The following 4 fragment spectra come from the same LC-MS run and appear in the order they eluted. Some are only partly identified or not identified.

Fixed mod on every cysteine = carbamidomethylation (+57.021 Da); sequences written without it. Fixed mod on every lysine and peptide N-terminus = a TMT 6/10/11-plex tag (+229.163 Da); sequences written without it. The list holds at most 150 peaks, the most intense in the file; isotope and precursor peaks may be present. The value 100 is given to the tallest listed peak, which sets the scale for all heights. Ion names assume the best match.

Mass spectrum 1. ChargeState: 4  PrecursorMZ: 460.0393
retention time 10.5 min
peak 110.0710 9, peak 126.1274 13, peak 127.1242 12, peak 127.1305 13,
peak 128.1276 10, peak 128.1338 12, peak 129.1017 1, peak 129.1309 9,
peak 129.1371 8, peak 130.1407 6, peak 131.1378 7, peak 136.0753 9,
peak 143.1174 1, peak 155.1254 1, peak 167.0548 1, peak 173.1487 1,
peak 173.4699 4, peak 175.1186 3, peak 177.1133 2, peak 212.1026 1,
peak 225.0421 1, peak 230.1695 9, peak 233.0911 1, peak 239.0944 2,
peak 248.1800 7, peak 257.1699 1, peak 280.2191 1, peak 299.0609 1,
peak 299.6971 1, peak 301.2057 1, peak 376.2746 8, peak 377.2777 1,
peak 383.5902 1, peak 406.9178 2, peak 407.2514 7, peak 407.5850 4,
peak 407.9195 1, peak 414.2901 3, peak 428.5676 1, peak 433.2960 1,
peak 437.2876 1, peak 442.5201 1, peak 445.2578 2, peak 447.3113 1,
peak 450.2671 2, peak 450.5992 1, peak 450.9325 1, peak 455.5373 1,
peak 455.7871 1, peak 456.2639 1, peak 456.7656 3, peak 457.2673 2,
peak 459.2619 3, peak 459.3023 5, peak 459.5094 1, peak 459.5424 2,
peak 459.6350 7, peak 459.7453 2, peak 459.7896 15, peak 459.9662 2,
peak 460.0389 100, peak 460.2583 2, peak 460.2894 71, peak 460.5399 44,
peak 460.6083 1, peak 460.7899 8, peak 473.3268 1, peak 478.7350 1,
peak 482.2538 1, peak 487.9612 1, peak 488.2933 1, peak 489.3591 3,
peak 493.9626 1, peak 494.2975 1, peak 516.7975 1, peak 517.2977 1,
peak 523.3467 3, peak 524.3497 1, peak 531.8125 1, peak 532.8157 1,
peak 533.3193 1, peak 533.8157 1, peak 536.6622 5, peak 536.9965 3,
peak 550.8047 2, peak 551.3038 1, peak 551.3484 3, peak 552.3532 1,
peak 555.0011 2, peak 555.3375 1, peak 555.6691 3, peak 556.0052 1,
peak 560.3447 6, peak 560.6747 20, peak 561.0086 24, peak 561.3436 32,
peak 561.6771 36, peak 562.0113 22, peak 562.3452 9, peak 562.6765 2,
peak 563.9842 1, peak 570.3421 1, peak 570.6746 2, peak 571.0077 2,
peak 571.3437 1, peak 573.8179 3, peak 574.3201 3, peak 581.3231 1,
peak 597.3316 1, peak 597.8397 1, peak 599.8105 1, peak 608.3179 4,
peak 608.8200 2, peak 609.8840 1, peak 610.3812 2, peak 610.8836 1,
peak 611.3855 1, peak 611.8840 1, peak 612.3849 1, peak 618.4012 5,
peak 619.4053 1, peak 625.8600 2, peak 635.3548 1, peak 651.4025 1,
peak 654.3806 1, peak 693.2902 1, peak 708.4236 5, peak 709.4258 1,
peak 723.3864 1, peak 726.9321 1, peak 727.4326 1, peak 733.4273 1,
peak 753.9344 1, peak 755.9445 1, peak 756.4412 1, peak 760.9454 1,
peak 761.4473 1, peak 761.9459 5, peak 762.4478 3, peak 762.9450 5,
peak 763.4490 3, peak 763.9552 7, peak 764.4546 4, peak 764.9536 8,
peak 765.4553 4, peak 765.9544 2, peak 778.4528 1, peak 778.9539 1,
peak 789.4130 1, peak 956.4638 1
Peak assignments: 126.1274 (reporter), 127.1242 (reporter), 127.1305 (reporter), 128.1276 (reporter), 128.1338 (reporter), 129.1309 (reporter), 129.1371 (reporter), 130.1407 (reporter), 131.1378 (reporter), 230.1695 (cleaved tag), 376.2746 (y1), 377.2777 (y1 isotope), 407.2514 (b4+++), 407.5850 (b4+++ isotope), 407.9195 (b4+++ 2nd isotope), 450.2671 (b5+++), 450.5992 (b5+++ isotope), 450.9325 (b5+++ 2nd isotope), 455.5373 (p-H2O++++), 455.7871 (p-NH3++++), 460.0389 (p++++), 460.2894 (p++++ isotope), 460.5399 (p++++ 2nd isotope), 460.7899 (p++++ 3rd isotope), 487.9612 (b6+++), 488.2933 (b6+++ isotope), 489.3591 (y2), 618.4012 (y3), 619.4053 (y3 isotope), 625.8600 (y6++), 733.4273 (y4)
Suggested sequence: KCKDEIK (uncertain); or KKCDELK (outside chance)

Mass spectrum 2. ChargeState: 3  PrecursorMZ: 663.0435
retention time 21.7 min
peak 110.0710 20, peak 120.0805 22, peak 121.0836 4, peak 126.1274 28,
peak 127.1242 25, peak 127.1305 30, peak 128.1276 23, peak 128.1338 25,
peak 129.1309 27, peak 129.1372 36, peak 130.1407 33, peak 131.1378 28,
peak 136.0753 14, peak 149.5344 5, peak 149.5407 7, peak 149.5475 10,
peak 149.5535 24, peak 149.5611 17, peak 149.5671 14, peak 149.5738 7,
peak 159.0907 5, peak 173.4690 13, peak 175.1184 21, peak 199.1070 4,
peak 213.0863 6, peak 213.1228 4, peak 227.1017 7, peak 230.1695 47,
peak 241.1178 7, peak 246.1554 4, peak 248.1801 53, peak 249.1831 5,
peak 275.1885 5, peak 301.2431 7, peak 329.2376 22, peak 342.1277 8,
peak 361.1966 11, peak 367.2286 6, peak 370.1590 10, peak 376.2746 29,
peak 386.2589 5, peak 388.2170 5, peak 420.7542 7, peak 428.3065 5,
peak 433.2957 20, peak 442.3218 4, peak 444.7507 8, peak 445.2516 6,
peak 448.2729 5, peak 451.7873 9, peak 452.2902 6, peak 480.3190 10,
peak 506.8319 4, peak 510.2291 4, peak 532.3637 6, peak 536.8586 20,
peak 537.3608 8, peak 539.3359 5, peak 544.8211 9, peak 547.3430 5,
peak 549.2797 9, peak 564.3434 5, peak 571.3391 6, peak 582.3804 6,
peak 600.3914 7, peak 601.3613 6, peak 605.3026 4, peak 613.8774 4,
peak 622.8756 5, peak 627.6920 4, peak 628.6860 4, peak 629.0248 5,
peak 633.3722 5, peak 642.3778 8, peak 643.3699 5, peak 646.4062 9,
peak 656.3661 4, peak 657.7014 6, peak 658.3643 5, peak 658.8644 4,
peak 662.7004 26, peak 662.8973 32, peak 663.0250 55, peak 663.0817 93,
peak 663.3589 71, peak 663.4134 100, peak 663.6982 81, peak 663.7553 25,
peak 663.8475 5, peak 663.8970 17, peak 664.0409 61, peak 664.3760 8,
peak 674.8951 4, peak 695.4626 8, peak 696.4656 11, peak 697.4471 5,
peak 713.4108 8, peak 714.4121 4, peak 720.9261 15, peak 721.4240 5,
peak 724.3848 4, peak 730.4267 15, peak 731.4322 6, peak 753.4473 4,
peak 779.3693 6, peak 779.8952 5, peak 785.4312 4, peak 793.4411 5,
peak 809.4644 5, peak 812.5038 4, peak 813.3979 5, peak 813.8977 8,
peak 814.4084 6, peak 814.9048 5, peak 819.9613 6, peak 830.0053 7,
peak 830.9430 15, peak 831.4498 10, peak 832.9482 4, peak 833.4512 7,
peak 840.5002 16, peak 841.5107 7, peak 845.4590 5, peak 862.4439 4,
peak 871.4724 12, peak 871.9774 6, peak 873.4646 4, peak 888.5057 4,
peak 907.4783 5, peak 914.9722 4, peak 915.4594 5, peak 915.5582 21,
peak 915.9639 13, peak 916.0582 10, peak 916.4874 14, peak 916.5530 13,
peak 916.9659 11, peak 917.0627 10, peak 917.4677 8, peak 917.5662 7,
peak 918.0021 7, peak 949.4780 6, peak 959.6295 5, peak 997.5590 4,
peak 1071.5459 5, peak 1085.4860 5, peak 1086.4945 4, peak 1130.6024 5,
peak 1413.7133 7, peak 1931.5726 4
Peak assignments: none made
Suggested sequence: none found

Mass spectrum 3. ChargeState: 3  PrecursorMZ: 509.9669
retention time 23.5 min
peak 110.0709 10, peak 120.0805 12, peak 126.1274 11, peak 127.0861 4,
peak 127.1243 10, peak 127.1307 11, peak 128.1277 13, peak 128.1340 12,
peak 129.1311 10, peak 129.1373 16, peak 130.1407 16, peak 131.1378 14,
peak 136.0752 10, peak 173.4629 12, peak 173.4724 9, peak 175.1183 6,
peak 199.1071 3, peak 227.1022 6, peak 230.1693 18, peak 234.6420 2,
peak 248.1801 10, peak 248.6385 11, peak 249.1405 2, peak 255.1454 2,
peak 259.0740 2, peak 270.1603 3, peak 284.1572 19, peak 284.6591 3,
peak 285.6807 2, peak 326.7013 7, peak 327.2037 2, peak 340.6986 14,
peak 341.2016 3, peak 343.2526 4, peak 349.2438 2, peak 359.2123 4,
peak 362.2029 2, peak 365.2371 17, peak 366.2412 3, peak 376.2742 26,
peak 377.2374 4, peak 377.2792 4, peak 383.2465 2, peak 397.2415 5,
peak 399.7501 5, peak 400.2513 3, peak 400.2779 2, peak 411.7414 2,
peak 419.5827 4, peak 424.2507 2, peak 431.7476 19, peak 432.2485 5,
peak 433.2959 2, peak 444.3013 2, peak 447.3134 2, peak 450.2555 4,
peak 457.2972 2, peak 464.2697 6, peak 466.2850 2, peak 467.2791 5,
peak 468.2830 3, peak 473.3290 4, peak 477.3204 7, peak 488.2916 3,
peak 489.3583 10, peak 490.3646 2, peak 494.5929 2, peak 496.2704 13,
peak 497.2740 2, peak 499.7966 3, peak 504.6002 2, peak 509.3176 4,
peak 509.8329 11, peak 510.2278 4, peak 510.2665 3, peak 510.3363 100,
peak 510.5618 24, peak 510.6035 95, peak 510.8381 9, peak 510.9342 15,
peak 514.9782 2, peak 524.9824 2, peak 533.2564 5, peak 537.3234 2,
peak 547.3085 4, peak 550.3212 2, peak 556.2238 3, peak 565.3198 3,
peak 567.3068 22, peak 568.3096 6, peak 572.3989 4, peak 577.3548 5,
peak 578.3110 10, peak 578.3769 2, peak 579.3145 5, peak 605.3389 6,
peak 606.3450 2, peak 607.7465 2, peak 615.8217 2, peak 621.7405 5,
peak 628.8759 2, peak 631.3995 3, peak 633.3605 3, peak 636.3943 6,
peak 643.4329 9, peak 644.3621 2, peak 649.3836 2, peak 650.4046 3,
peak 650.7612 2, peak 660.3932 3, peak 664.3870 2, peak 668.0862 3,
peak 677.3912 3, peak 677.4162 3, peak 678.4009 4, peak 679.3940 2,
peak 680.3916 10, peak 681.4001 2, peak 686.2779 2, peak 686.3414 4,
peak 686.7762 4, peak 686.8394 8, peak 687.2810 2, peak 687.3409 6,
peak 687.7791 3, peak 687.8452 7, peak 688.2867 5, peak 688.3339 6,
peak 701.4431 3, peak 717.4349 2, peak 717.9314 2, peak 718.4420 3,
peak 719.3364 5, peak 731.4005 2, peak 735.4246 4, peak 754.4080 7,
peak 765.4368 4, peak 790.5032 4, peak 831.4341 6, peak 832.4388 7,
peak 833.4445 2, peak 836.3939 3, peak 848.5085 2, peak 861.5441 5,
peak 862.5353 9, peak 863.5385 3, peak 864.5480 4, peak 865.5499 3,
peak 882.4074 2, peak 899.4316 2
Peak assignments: none made
Suggested sequence: no confident match

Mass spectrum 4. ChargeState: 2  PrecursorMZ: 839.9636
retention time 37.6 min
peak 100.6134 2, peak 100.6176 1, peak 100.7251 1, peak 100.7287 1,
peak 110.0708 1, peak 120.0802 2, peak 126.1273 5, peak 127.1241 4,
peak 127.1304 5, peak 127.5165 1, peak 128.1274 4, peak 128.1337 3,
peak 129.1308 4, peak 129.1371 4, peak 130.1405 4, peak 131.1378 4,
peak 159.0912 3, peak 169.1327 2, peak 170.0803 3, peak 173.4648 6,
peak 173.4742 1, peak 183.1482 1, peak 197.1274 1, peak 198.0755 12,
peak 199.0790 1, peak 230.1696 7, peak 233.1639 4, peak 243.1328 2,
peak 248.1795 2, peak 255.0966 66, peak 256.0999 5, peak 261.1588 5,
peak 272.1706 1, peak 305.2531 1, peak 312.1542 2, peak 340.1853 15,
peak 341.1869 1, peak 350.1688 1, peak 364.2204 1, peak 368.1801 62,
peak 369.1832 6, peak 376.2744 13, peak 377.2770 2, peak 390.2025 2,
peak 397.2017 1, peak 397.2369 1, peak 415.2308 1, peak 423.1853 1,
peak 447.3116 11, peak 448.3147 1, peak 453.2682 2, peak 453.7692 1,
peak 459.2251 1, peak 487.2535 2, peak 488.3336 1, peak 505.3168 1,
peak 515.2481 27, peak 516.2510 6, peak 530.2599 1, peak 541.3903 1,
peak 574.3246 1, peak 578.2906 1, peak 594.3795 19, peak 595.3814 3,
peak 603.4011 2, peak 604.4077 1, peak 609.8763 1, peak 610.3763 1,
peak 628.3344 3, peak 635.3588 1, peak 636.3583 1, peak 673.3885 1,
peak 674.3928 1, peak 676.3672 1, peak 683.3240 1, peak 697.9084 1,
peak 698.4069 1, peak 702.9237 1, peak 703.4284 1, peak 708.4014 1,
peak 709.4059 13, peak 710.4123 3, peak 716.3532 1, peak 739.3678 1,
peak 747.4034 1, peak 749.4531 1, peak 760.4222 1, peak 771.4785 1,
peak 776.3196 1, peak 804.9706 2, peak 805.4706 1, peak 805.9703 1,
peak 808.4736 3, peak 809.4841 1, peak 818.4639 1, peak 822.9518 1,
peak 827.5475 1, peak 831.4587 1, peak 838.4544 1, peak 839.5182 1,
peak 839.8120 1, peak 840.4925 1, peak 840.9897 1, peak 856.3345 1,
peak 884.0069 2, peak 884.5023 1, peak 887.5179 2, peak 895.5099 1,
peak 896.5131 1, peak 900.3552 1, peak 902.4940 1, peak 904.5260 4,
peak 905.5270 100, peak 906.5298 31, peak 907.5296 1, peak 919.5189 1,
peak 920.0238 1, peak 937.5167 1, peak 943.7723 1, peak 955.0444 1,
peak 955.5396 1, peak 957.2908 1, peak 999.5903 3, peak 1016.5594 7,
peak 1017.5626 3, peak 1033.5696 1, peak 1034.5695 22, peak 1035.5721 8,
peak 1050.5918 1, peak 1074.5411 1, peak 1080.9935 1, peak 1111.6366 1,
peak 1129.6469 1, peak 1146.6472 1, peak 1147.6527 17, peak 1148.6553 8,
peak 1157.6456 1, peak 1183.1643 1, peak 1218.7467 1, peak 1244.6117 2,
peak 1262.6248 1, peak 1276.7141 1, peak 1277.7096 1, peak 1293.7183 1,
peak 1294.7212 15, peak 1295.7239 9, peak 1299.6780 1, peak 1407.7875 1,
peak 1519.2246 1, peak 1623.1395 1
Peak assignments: none made
Suggested sequence: unidentified

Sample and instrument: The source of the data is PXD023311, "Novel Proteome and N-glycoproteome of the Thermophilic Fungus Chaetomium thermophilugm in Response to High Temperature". Organism(s): Thermochaetoides thermophila. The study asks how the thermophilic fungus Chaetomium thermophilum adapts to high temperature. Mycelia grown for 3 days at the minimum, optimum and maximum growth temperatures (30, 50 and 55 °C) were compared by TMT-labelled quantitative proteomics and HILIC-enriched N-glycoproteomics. Sample conditions: strain: CGMCC 3.17990; material: mycelium; medium: CCM medium; time: 3 days growth; temperature: 30, 50 and 55 °C mixed in one TMT set; fraction: 11. Enzyme: trypsin. Note that the data were acquired on Q Exactive Plus with HCD fragmentation.